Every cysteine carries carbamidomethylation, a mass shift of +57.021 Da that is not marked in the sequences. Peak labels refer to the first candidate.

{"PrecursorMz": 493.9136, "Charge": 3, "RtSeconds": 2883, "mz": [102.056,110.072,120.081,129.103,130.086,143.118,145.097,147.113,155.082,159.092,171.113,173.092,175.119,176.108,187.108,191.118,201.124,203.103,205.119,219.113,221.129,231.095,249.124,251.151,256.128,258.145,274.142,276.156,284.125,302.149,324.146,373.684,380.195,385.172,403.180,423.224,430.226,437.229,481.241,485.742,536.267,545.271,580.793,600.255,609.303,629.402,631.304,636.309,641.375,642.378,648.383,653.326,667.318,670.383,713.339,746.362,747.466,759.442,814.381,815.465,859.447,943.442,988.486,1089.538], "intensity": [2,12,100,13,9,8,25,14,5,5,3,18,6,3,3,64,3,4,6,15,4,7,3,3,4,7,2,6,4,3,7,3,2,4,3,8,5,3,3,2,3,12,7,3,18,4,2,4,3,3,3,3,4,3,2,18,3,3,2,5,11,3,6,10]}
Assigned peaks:
- 147.113: y1 +K
- 276.156: y2 +E
- 423.224: y3 +F
- 609.303: y4 +W
- 746.362: y5 +H
- 373.684: y5 2+
- 859.447: y6 +I
- 430.226: y6 2+
- 988.486: y7 +E
- 1089.538: y8 +T
- 545.271: y8 2+
- 580.793: y9 2+ +A
- 219.113: b2 +AF
- 667.318: b11 2+
- 129.103: y1-H2O
- 130.086: y1-NH3
- 258.145: y2-H2O
- 485.742: y7-H2O 2+
- 536.267: y8-H2O 2+
- 302.149: b3-H2O
- 191.118: a2
- 145.097: TA-CO internal
- 155.082: TA-H2O internal
- 173.092: TA internal
- 221.129: FT-CO internal
- 249.124: FT internal
- 251.151: IH internal
- 256.128: TAT-H2O internal
- 274.142: TAT internal
- 324.146: HW internal
- 380.195: EIH internal
- 403.180: TATE internal
- 437.229: IHW internal
- 481.241: TEIH internal
- 600.255: HWFE internal
- 102.056: imm E
- 110.072: imm H
- 120.081: imm F
- 159.092: imm W
First choice: AFTATEIHWFEK (prob. 99%)
Precursor error: -0.3 ppm
Intensity explained: 82%
Backbone bonds with an ion: 10 of 11
Source protein: Aminodeoxyfutalosine synthase (mqnE, Q0RRZ0)
Protein positions: 148-159
Organism: Frankia alni
Measured neutral mass: 1478.719 Da
Order taken from the database: A1-F2

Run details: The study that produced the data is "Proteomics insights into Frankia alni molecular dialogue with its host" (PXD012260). Material from Frankia alni ACN14a was analysed. Recorded for this sample: strain: ACN14a. Proteins were subjected to digestion with trypsin. Source instrument: Q Exactive.